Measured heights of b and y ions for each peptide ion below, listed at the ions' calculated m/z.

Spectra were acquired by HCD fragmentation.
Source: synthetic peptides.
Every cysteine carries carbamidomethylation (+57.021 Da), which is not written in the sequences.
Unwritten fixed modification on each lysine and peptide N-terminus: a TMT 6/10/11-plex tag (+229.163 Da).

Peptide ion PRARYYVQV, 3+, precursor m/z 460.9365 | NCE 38
118.086 42 y1
246.145 10 y2
355.735 37 b4^2+
437.266 17 b5^2+
518.798 100 b6^2+
568.332 79 b7^2+
632.362 31 b8^2+

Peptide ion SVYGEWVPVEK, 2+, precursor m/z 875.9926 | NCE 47
317.202 100 b1
376.276 30 y1
416.271 49 b2
505.318 18 y2
579.334 19 b3
604.387 5 y3
636.355 27 b4
701.440 22 y4
765.398 42 b5
800.508 1 y5
951.477 5 b6

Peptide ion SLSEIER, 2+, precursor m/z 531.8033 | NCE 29
175.119 99 y1
304.162 2 y2
317.202 13 b1
417.246 49 y3
430.286 10 b2
517.318 10 b3
633.320 9 y5
646.361 93 b4
746.404 14 y6
759.445 52 b5
888.488 100 b6

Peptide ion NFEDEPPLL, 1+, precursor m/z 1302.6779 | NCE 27
342.239 2 y3
344.213 5 b1
439.292 34 y4
491.282 5 b2
620.324 12 b3
735.351 49 b4
864.394 100 b5
961.446 16 b6
1058.499 1 b7
1171.583 14 b8

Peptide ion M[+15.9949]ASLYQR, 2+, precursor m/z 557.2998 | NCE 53
175.119 100 y1
303.178 13 y2
377.206 8 b1
448.243 5 b2
466.241 14 y3
535.275 12 b3
579.325 20 y4
648.359 5 b4
666.357 10 y5
737.394 38 y6

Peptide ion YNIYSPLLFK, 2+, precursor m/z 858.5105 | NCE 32
376.276 71 y1
393.234 42 b1
507.276 70 b2
523.344 53 y2
620.361 72 b3
636.428 30 y3
749.512 8 y4
783.424 50 b4
846.565 100 y5
870.456 78 b5
933.597 57 y6
1080.593 30 b7
1096.660 71 y7
1193.677 32 b8
1209.745 14 y8
1323.787 29 y9
1340.745 16 b9